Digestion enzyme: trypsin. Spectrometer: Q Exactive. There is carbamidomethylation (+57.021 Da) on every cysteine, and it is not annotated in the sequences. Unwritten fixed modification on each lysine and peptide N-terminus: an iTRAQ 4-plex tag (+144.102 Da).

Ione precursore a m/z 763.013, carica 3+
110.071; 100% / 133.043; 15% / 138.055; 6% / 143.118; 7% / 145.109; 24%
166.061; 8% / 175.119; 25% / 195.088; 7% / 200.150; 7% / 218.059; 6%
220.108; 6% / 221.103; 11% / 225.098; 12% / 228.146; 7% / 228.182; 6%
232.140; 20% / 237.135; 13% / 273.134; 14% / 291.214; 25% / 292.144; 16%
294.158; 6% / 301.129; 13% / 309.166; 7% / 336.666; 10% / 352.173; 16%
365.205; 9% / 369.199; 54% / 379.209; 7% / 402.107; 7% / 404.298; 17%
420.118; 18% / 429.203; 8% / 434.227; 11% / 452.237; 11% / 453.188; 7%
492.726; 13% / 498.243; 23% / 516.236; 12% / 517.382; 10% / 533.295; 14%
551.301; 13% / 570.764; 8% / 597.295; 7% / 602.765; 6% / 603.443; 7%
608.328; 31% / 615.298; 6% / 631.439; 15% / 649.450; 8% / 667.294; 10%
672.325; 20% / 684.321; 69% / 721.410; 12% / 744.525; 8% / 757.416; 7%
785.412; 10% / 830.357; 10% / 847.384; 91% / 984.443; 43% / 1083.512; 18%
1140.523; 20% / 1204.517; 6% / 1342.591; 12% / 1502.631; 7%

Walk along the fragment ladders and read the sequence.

Precursor (3+) at m/z 763.013: neutral mass 2286.017 Da.

y-ion ladder, read starting at the C-terminus, from H2O plus a proton (19.018):
y1 175.119: +156.101 = R
y2 232.140: +57.021 = G
y3 369.199: +137.059 = H
y4 498.243: +129.044 = E
y5 684.321: +186.078 = W
y6 847.384: +163.063 = Y
y7 984.443: +137.059 = H
y8 1083.512: +99.069 = V
y 1342.591: +259.079 = an open gap
y 1502.631: +160.040 = C(+57.02)
The gap from the last y ion to the whole peptide (MH+) is 784.39, which corresponds to an open gap

b series, read from the N-terminus, starting from a proton (1.007):
b1 292.144: +291.137 = M(+15.99) with the terminal +144.10
b2 429.203: +137.059 = H
b3 516.236: +87.033 = S
b4 615.298: +99.062 = V
b5 672.325: +57.027 = G
b6 785.412: +113.087 = L/I
b 1204.517: +419.105 = an open gap

These steps get as far as M(+15.99)HSVGLC<259.079>VHYWEHGR, leaving the gaps open. Mass does not tell L from I, so L stands for either.

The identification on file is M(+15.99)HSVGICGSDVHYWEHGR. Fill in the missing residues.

GSD weighs 259.080, for the gap of 259.079.
Calculated mass 2286.018 Da; observed 2286.017 Da.

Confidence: 0.99
Labelled peaks: 110.071 imm H, 847.384 y6, 684.321 y5, 369.199 y3, 984.443 y7, 608.328 b5-CH4SO, 175.119 y1, 145.109 tag ion, 498.243 y4, 232.140 y2, 1140.523 b10-CH4SO, 672.325 b5, 420.118 internal CGSD, 1083.512 y8, 292.144 b1, 352.173 y3-NH3, 133.043 imm C(cam), 273.134 internal HY-CO, 492.726 y7++, 301.129 internal HY, 237.135 internal VH, 1342.591 y11, 225.098 internal HS, 721.410 b6-CH4SO, 516.236 b3, 452.237 b3-CH4SO, 830.357 y6-NH3, 785.412 b6, 336.666 b5++, 667.294 y5-NH3, 365.205 b2-CH4SO, 429.203 b2, 1502.631 y12, 597.295 b4-H2O, 757.416 a6, 453.188 internal WEH, 195.088 internal HG, 1204.517 b10, 615.298 b4, 218.059 internal CG, 602.765 b10++